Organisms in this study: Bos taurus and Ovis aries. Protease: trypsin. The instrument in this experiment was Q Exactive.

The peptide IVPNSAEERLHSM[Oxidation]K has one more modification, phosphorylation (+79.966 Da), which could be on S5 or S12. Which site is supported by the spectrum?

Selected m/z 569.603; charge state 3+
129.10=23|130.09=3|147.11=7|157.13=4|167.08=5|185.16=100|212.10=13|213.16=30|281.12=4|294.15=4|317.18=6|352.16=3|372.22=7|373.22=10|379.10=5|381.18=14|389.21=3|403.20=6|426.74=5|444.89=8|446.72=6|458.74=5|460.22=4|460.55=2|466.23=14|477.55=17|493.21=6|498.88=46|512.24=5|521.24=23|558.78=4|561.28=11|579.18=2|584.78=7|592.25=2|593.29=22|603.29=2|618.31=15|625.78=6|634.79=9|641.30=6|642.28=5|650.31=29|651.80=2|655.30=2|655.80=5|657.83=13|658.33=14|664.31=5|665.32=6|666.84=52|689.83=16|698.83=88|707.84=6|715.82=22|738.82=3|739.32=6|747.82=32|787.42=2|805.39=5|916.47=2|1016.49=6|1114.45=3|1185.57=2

y3+ at 381.18, y7++ at 458.74 and y9++ at 558.78 can be explained by S5 but not by S12. Answer: S5 (IVPNS[Phospho]AEERLHSM[Oxidation]K).

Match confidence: secure
Annotated peaks: 129.10 (y1-H2O+); 130.09 (y1-NH3+); 147.11 (y1+); 185.16 (a2+); 212.10 (int PN); 213.16 (b2+); 294.15 (y2+); 317.18 (y3-CH4SO+); 379.10 (int PNS[Phospho]); 381.18 (y3+); 426.74 (y7-CH4SO++); 458.74 (y7++); 498.88 (y12+++); 558.78 (y9++); 579.18 (int PNS[Phospho]AE); 593.29 (y10-H3PO4++); 650.31 (y11-H3PO4++); 655.30 (b11-NH3++); 698.83 (y12-H3PO4++); 715.82 (y12-CH4SO++); 738.82 (y12-H2O++); 747.82 (y12++); 787.42 (y6+); 916.47 (y7+); 1185.57 (y10-H3PO4+)